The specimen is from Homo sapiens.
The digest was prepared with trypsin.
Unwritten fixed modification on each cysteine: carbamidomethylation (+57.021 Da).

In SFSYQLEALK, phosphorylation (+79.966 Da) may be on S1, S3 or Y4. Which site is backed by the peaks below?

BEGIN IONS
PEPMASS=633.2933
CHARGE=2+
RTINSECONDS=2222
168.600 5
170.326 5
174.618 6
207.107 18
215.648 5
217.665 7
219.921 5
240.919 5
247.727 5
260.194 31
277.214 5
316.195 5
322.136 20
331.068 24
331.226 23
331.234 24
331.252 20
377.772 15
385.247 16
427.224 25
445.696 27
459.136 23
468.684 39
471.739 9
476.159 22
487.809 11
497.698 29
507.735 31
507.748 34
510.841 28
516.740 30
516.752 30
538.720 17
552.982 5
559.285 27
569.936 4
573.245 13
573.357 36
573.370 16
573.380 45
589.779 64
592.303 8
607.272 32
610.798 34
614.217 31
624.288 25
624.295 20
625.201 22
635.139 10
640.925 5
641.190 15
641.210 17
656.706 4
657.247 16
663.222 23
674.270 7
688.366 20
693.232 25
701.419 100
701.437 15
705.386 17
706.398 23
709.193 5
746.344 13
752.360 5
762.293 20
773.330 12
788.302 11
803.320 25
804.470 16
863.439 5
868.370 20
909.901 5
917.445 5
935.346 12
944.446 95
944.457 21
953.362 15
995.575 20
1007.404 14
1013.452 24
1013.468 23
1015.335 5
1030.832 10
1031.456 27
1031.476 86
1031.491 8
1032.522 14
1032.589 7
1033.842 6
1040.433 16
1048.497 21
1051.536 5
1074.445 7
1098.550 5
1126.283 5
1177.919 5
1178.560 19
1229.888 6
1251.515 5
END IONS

Looking at b(3) at 322.136 and y(7) at 944.446, the match is with Y4, not with S3. The evidence from y(9)(2+) at 589.779, y(7) at 944.446 and y(8) at 1031.476 fits Y4 and not S1. The site of modification is Y4; the peptide is SFSY[Phospho]QLEALK.

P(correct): 99%
Fragment ions:
701.419	y(6)
944.446	y(7)
1031.476	y(8)
589.779	y(9)(2+)
573.357	y(5)
260.194	y(2)
507.735	y(8)-17(2+)
614.217	internal Y[Phospho]QLE
624.288	p-18(2+)
693.232	b(5)
331.234	y(3)
1013.468	y(8)-18
322.136	b(3)
1178.560	y(9)
935.346	b(7)
788.302	b(6)-18